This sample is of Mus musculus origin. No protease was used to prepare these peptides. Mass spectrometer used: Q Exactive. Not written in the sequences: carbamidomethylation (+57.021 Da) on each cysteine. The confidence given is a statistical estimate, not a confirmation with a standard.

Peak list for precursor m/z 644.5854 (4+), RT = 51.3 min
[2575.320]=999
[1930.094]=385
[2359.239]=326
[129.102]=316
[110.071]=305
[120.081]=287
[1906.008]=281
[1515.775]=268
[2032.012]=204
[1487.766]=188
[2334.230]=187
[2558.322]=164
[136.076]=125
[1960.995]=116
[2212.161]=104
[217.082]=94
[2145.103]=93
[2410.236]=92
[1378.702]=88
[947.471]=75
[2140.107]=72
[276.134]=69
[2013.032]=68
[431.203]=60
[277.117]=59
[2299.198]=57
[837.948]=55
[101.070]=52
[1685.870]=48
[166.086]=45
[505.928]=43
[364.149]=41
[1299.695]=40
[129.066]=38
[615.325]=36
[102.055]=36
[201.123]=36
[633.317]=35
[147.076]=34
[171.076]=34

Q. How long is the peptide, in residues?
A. It has 22 residues.

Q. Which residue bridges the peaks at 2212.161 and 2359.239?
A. Gap 147.078: phenylalanine (F), residue mass 147.068.

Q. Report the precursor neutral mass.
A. M = (m/z − 1.00728) × 4 = 2574.312 Da.

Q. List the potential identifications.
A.
1) TDFAKYSRPAQLHIGFQALHQF - secure

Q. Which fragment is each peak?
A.
166.086	y1
431.203	y3
615.325	y5
947.471	y8
2013.032	y17
2212.161	y19
2359.239	y20
217.082	b2
364.149	b3
633.317	b11^2
1378.702	b12
1515.775	b13
505.928	b13^3
1685.870	b15
1960.995	b17
2032.012	b18
2145.103	b19
2410.236	b21
276.134	y2-H2O
277.117	y2-NH3
1487.766	a13
2575.320	prec
101.070	immonium Q
110.071	immonium H
120.081	immonium F
136.076	immonium Y